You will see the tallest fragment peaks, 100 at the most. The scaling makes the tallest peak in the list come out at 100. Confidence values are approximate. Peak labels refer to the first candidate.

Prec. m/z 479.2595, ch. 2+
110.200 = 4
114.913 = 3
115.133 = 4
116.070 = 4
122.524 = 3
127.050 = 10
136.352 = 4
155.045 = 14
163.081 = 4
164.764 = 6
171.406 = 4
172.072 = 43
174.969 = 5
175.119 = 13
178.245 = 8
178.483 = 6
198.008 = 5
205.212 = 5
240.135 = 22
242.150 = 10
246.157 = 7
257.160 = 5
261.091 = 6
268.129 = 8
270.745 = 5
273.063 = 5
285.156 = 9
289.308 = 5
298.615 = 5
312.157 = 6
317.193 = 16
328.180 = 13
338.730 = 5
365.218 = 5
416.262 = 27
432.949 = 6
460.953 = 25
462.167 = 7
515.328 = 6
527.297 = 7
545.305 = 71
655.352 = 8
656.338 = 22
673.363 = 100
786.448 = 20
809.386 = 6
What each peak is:
175.119 → y1 +R
246.157 → y2 +A
317.193 → y3 +A
416.262 → y4 +V
545.305 → y5 +E
673.363 → y6 +Q
786.448 → y7 +I
172.072 → b2 +GN
285.156 → b3 +I
527.297 → y5-H2O
655.352 → y6-H2O
656.338 → y6-NH3
328.180 → y6-H2O^2+
155.045 → b2-NH3
268.129 → b3-NH3
257.160 → a3
242.150 → int(IQ)
First choice: GNIQEVAAR
Estimated probability: 99%
Modified residues: none
Calculated mass: 956.5039 Da
Share of listed intensity explained: 68%
Cleavages seen: 7 of 8
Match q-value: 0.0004
Organism: Streptococcus pneumoniae

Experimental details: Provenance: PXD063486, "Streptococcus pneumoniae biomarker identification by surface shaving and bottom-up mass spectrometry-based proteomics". Derived from Streptococcus pneumoniae. Experimental condition: strain: CCUG 17113; material: intact cells (surface-shaved peptides); medium: Columbia agar with 5% horse blood; time: 18 h (stationary phase); extract: trypsin surface shaving; method: Orbitrap Fusion Lumos, DDA. Digestion of the proteins employed trypsin.